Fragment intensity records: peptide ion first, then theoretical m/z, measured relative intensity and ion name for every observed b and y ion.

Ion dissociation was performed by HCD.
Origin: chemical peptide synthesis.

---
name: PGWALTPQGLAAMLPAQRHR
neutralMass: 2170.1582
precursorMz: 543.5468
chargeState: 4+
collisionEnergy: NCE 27
mz_array: [175.1190, 341.1608, 382.7173, 412.1979, 421.9083, 439.2594, 504.7796, 515.9525, 525.2820, 540.2982, 549.6351, 575.8167, 626.3297, 632.3588, 660.8695, 723.3824, 724.8988, 764.4274, 773.4252, 851.4410, 908.4625, 1021.5466]
intensity_array: [0.03, 0.07, 0.07, 0.18, 0.01, 0.09, 0.20, 1.00, 0.27, 0.52, 0.11, 0.98, 0.24, 0.15, 0.96, 0.03, 0.20, 0.01, 0.30, 0.02, 0.15, 0.02]
assignment: ["y1", "b3", "y6++", "b4", "y11+++", "y7++", "y8++", "y14+++", "b5", "y9++", "y15+++", "y10++", "b6", "y11++", "y12++", "b7", "y13++", "y6", "y14++", "b8", "b9", "b10"]

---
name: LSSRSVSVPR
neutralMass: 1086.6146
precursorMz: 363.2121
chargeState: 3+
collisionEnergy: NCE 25
mz_array: [201.1234, 272.1717, 444.2565, 458.2722, 487.7725, 644.3726]
intensity_array: [0.02, 0.04, 0.23, 0.06, 1.00, 0.01]
assignment: ["b2", "y2", "b4", "y4", "y9++", "y6"]

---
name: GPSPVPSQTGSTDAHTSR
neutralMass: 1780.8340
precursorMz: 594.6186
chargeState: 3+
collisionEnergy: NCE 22
mz_array: [155.0815, 242.1135, 286.1510, 438.2347, 571.2947, 624.2842, 672.8105, 722.3448, 770.8712, 814.3871]
intensity_array: [0.08, 0.19, 0.03, 0.14, 0.02, 0.01, 1.00, 0.08, 0.70, 0.34]
assignment: ["b2", "b3", "y5++", "b5", "y5", "y12++", "y13++", "y14++", "y15++", "y16++"]

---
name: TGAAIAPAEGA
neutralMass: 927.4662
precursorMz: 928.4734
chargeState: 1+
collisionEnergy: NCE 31
mz_array: [159.0764, 230.1135, 276.1190, 301.1506, 347.1561, 414.2347, 444.2089, 485.2718, 515.2460, 582.3246, 653.3617, 782.4043]
intensity_array: [0.01, 0.10, 0.11, 0.27, 0.04, 0.15, 1.00, 0.11, 0.36, 0.02, 0.03, 0.03]
assignment: ["b2", "b3", "y3", "b4", "y4", "b5", "y5", "b6", "y6", "b7", "b8", "b9"]

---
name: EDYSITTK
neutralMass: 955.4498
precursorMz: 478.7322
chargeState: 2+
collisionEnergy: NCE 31
mz_array: [147.1128, 245.0768, 248.1605, 349.2082, 356.6974, 462.2922, 549.3243, 712.3876, 827.4146]
intensity_array: [0.26, 0.11, 0.37, 0.89, 0.07, 0.40, 1.00, 0.35, 0.11]
assignment: ["y1", "b2", "y2", "y3", "y6++", "y4", "y5", "y6", "y7"]

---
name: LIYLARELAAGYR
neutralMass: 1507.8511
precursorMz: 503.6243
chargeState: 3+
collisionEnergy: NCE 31
mz_array: [175.1190, 227.1754, 390.2387, 395.2037, 466.2408, 503.7751, 537.2780, 560.3171, 641.8488, 698.3908]
intensity_array: [0.02, 0.07, 0.01, 0.01, 0.02, 0.09, 0.02, 0.12, 1.00, 0.10]
assignment: ["y1", "b2", "b3", "y3", "y4", "y9++", "y5", "y10++", "y11++", "y12++"]

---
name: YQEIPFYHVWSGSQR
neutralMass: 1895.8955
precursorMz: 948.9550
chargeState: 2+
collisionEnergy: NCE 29
mz_array: [175.1190, 292.1292, 421.1718, 447.2310, 478.7385, 534.2559, 560.2701, 682.3307, 720.3423, 738.8727, 803.3940, 819.4108, 867.4233, 956.4697, 1078.4993, 1119.5330, 1177.5676, 1266.6014, 1363.6470, 1476.7383, 1605.7809]
intensity_array: [0.03, 0.45, 0.83, 0.04, 0.02, 0.19, 0.04, 0.41, 0.20, 0.11, 0.03, 0.14, 0.02, 0.22, 0.04, 0.11, 0.04, 0.05, 1.00, 0.03, 0.06]
assignment: ["y1", "b2", "b3", "y4", "y8++", "b4", "y9++", "y11++", "y6", "y12++", "y13++", "y7", "y14++", "y8", "b8", "y9", "b9", "y10", "b10", "y12", "y13"]